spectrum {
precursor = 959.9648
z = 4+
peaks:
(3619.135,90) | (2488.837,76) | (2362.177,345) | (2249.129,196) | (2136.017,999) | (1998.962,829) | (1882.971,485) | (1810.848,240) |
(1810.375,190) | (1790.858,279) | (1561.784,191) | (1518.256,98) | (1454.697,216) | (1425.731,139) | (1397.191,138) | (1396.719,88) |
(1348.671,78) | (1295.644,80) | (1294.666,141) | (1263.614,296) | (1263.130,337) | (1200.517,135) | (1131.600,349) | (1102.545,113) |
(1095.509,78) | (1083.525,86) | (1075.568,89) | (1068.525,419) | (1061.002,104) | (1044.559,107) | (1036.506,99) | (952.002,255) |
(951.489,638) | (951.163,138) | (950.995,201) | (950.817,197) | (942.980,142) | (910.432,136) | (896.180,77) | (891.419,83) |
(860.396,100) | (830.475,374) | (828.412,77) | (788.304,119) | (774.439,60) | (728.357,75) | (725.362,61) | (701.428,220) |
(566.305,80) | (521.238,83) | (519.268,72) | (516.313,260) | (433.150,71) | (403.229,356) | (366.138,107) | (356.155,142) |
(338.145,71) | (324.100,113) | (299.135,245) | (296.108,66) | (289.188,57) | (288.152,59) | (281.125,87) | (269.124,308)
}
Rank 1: SLGPNSC[Carbamidomethyl]SANGPGLYLIHGPNLYC[Carbamidomethyl]YSDVEK[Carbamidomethyl]LNAAK, 0.40; anything else, 0.60
Precursor neutral mass: 3835.830 Da
Explained peaks: internal GPN = 269.124, internal PNS-H2O = 281.125, y3 = 289.188, internal YC[Carbamidomethyl]-CO = 296.108, internal PNS = 299.135, internal YC[Carbamidomethyl] = 324.100, internal GPNS = 356.155, y4 = 403.229, internal C[Carbamidomethyl]SAN = 433.150, y5 = 516.313, y10++ = 566.305, y6 = 701.428, y7 = 830.475, y9 = 1044.559, y18++ = 1068.525, y10 = 1131.600, y21++ = 1263.130, y11 = 1294.666, y24++ = 1396.719, y12 = 1454.697, b33++ = 1810.375, y17 = 1998.962, y18 = 2136.017, y19 = 2249.129, y20 = 2362.177

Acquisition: Sample species: Homo sapiens. Proteins were subjected to digestion with trypsin. The peptides were measured on Q Exactive. Multiply charged fragments may be listed at their singly charged m/z, since the data were charge-deconvoluted.